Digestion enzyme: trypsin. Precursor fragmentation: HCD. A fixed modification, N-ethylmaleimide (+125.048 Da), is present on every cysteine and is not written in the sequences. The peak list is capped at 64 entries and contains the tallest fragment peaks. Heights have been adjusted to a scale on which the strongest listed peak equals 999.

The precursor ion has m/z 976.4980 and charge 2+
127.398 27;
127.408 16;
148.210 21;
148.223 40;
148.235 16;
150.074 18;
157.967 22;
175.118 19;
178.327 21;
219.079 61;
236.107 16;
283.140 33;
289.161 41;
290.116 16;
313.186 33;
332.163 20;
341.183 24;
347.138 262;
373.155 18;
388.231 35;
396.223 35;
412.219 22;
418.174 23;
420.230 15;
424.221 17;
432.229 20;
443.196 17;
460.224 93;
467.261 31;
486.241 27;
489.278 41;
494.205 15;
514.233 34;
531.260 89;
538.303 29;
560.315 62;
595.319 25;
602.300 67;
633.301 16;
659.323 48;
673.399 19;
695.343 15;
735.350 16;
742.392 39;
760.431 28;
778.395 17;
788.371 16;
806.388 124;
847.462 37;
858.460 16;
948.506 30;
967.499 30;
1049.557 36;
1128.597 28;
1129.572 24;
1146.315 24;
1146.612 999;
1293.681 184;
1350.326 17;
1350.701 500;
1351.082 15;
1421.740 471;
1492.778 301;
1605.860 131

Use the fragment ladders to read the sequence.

The neutral mass is 1950.981 Da for the 2+ precursor at m/z 976.4980.

y series read C-terminus first; origin at water plus a proton (19.018):
y1 175.118: +156.100 = R
y2 289.161: +114.043 = N
y3 388.231: +99.070 = V
y4 489.278: +101.047 = T
y5 560.315: +71.037 = A
y6 673.399: +113.084 = L/I
y7 760.431: +87.032 = S
y8 847.462: +87.031 = S
y9 948.506: +101.044 = T
y10 1049.557: +101.051 = T
y11 1146.612: +97.055 = P
y12 1293.681: +147.069 = F
y13 1350.701: +57.020 = G
y14 1421.740: +71.039 = A
y15 1492.778: +71.038 = A
y16 1605.860: +113.082 = L/I
From the final y ion to the whole peptide (MH+): 346.13 = a gap of unknown composition

b series, read from the N-terminus, beginning at a proton (1.007):
b2 219.079: +218.072 = possibly A + M(+15.99), or M + S (order not shown)
b3 347.138: +128.059 = Q
b4 460.224: +113.086 = L/I
b5 531.260: +71.036 = A
b6 602.300: +71.040 = A
b7 659.323: +57.023 = G
b8 806.388: +147.065 = F

Result: <gap 218.072>QLAAGFPTTSSLATVNR, incomplete where a mass is shown. L is written for L/I.

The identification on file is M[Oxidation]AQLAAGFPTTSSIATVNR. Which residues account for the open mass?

218.072: M[Oxidation]A, 218.073 by calculation
Its calculated mass is 1950.983 Da, and the precursor gives 1950.981.

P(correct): 99%
Peak labels:
- y1+, 175.118
- b2+, 219.079
- b3-CH4SO+, 283.140
- y2+, 289.161
- internal AQL, 313.186
- b3+, 347.138
- y3+, 388.231
- b4-CH4SO+, 396.223
- a4+, 432.229
- b4-NH3+, 443.196
- b4+, 460.224
- b5-CH4SO+, 467.261
- y4+, 489.278
- b5-NH3+, 514.233
- b5+, 531.260
- b6-CH4SO+, 538.303
- y5+, 560.315
- b7-CH4SO+, 595.319
- b6+, 602.300
- b7+, 659.323
- y6+, 673.399
- b8-CH4SO+, 742.392
- y7+, 760.431
- a8+, 778.395
- b8-H2O+, 788.371
- b8+, 806.388
- y8+, 847.462
- y17-H2O++, 858.460
- y9+, 948.506
- p-H2O++, 967.499
- y10+, 1049.557
- y11-H2O+, 1128.597
- y11+, 1146.612
- y12+, 1293.681
- y13+, 1350.701
- y14+, 1421.740
- y15+, 1492.778
- y16+, 1605.860